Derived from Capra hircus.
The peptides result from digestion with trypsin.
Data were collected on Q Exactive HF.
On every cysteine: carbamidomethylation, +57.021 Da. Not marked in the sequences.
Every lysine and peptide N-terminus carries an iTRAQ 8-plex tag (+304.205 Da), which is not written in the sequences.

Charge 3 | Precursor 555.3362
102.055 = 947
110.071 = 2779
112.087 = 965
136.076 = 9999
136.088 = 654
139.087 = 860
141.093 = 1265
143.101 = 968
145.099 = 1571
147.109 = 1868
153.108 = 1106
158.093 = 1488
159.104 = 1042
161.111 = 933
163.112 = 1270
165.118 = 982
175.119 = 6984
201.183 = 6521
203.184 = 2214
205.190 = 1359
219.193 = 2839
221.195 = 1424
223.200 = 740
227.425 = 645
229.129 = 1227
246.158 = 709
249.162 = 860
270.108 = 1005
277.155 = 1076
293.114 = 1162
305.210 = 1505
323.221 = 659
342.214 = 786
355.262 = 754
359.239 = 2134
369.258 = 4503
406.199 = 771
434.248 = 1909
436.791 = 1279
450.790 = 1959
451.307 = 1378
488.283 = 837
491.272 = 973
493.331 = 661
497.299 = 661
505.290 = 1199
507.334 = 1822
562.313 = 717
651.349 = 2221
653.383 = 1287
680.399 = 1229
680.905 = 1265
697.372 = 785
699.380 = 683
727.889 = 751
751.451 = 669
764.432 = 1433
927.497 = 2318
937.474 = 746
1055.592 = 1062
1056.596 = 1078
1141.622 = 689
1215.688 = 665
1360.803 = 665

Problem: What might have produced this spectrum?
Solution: KYLYEIAR
Match confidence: 99%
Next best: none in contention

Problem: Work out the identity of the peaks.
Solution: E immonium = 102.055, R-NH3 immonium = 112.087, Y immonium = 136.076, y1-NH3 = 158.093, y1 = 175.119, y2-NH3 = 229.129, y2 = 246.158, y3-NH3 = 342.214, y3 = 359.239, b1(2+) = 369.258, LYE internal = 406.199, b2(2+) = 450.790, y4 = 488.283, b3(2+) = 507.334, y5 = 651.349, b5(2+) = 653.383, y6 = 764.432, y7 = 927.497

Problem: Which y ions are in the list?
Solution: y1, y2, y3, y4, y5, y6 and y7.

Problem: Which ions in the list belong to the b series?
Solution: b1, b2, b3 and b5.

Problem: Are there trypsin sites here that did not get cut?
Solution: 1 left uncut: after K1.